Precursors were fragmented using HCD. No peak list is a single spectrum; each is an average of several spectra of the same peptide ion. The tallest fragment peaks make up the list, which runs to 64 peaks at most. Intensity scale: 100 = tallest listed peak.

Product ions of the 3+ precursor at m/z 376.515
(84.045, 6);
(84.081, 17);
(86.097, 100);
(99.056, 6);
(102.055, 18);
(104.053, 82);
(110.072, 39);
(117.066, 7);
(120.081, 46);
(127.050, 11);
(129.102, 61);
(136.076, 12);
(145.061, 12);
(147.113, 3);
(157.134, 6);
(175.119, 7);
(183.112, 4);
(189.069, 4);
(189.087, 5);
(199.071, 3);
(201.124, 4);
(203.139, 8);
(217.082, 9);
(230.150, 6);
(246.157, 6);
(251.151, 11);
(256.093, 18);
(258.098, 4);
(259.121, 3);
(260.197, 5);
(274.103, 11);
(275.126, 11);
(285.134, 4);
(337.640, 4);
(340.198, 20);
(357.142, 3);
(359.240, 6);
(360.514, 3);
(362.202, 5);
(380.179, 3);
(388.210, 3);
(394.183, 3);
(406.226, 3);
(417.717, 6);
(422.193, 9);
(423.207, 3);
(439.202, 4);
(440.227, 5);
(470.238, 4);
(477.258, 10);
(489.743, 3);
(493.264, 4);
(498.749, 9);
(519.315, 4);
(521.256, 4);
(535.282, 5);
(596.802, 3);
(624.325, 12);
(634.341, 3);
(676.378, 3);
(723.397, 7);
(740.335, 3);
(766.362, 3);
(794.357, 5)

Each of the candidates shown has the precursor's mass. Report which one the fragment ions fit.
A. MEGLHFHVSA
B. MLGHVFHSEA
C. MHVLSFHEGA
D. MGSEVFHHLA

D, which is MGSEVFHHLA. Ion types: b and y; matched: 1 for A, 2 for B, 1 for C and 9 for D.

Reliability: 99%
Peaks accounted for: 203.139 = y2, 340.198 = y3, 477.258 = y4, 624.325 = y5, 723.397 = y6, 362.202 = y6²⁺, 470.238 = y8²⁺, 498.749 = y9²⁺, 189.069 = b2, 417.717 = y7-H2O²⁺, 489.743 = y9-H2O²⁺, 117.066 = internal GS-CO, 127.050 = internal GS-H2O, 145.061 = internal GS, 189.087 = internal SE-CO, 199.071 = internal SE-H2O, 217.082 = internal SE, 251.151 = internal HL, 256.093 = internal GSE-H2O, 274.103 = internal GSE, 275.126 = internal HH, 285.134 = internal FH, 388.210 = internal HHL, 422.193 = internal FHH, 521.256 = internal VFHH, 535.282 = internal FHHL, 84.045 = Imm-E-H2O, 86.097 = Imm-L/I, 102.055 = Imm-E, 104.053 = Imm-M, 110.072 = Imm-H, 120.081 = Imm-F